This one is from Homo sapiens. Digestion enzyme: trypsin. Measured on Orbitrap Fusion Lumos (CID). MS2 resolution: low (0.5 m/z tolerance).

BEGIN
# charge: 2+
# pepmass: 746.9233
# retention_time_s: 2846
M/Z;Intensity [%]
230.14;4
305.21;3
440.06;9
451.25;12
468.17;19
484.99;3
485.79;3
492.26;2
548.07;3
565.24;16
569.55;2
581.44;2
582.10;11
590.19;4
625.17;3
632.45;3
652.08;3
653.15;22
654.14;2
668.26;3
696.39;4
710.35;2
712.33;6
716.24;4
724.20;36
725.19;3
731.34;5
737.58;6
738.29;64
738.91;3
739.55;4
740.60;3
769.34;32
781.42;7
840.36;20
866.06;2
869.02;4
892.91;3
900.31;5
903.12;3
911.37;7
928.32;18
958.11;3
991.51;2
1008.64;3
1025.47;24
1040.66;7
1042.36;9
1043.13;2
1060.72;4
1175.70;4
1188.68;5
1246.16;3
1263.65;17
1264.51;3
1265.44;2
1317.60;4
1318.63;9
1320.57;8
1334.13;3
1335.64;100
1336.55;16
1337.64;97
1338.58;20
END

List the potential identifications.
[TMTpro]-YNAAGFNK[TMTpro]
Match confidence: almost certain
Other possibilities: none in contention

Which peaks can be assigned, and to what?
451.25 is y1, 565.24 is y2, 712.33 is y3, 769.34 is y4, 840.36 is y5, 1025.47 is y7, 468.17 is b1, 582.10 is b2, 653.15 is b3, 724.20 is b4, 781.42 is b5, 928.32 is b6, 1042.36 is b7, 440.06 is a1, 625.17 is a3, 738.29 is prec-H2O(2+), 654.14 is b3 isotope, 725.19 is b4 isotope